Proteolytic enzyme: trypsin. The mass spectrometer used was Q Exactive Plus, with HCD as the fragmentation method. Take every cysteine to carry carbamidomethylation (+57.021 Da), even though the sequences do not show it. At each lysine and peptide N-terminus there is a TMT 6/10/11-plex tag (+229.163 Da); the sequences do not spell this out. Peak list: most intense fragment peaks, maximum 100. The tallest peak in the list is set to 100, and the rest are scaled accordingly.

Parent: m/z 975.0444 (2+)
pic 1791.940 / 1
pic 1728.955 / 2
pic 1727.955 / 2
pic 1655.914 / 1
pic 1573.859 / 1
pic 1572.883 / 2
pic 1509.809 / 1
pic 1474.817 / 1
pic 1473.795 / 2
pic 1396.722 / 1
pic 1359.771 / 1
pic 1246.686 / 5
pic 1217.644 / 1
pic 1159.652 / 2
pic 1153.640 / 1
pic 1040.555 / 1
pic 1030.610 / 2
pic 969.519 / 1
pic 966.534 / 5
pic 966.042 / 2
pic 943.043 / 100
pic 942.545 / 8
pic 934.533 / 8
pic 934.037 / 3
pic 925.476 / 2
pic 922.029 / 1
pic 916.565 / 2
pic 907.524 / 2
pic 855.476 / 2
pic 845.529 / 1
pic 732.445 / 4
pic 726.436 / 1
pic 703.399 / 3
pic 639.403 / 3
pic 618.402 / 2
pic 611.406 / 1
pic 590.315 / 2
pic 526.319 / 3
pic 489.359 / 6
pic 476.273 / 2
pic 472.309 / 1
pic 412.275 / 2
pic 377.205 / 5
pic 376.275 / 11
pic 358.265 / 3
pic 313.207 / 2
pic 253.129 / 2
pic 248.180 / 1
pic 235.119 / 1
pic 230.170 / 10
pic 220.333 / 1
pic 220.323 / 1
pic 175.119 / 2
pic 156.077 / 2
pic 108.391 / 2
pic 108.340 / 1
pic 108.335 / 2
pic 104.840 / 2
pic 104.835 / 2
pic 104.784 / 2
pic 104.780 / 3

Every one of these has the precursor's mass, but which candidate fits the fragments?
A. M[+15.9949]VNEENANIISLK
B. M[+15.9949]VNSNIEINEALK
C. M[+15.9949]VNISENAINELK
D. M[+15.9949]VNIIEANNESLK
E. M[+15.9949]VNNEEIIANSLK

The answer is M[+15.9949]VNISENAINELK, option C. b and y ions matched to peaks: 8 for A, 9 for B, 17 for C, 10 for D and 8 for E.

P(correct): 0.99
Labelled peaks: y1 376.275 | y2 489.359 | y3 618.402 | y4 732.445 | y5 845.529 | y6 916.565 | y7 1030.610 | y8 1159.652 | y9 1246.686 | y10 1359.771 | y11 1473.795 | y12 1572.883 | b1 377.205 | b2 476.273 | b3 590.315 | b4 703.399 | b9 1217.644 | y1-H2O 358.265 | b2-CH4SO 412.275 | b3-CH4SO 526.319 | b4-CH4SO 639.403 | b5-CH4SO 726.436 | b6-CH4SO 855.476 | b7-CH4SO 969.519 | b8-CH4SO 1040.555 | b9-CH4SO 1153.640 | b11-CH4SO 1396.722 | b12-CH4SO 1509.809 | p-CH4SO++ 943.043 | p-H2O++ 966.042 | p-NH3++ 966.534 | tag ion 230.170